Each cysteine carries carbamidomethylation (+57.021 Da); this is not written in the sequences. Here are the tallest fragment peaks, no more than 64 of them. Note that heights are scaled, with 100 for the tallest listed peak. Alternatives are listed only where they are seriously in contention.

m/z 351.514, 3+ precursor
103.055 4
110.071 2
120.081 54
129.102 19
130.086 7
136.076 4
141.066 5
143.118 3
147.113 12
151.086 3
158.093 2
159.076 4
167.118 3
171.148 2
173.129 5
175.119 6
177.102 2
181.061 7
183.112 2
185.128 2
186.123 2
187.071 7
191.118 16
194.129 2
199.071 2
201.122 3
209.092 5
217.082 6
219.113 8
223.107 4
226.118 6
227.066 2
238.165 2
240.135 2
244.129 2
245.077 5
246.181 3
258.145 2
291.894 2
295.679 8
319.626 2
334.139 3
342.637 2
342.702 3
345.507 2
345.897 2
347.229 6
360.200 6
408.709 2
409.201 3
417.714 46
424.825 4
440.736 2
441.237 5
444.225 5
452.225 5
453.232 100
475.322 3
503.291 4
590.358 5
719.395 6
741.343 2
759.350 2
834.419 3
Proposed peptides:
1. FADEDKTVK	firm, 99%
PTMs: none; Elemental formula: C46H73N11O17; Protein: Endoplasmic reticulum chaperone BIP (MGAL_10B043700, A0A8B6DZ82); Position in protein: 598-606; Precursor neutral mass: 1051.520 Da; Order not fixed by the main ion series: none
Labelled peaks:
453.232 → y8++
120.081 → immonium F
417.714 → y7++
129.102 → y1-H2O
191.118 → a2
147.113 → y1
295.679 → y5++
219.113 → b2
130.086 → y1-NH3
187.071 → internal AD
360.200 → y6++
719.395 → y6
217.082 → internal DE-CO
347.229 → y3
173.129 → internal TV-CO
444.225 → y8-H2O++
245.077 → internal DE
159.076 → internal AD-CO
246.181 → y2
475.322 → y4
409.201 → y7-NH3++
834.419 → y7
334.139 → b3
201.122 → internal TV
345.507 → p-H2O+++
244.129 → internal DK
408.709 → y7-H2O++
238.165 → y4++
183.112 → internal TV-H2O
227.066 → internal DE-H2O

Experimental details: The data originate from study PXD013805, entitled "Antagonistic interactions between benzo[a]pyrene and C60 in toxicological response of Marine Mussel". The biological material was derived from Mytilus galloprovincialis. Recorded for this sample: material: digestive gland. Peptides were generated by digestion with trypsin. Tandem mass spectra were obtained on LTQ Orbitrap Velos.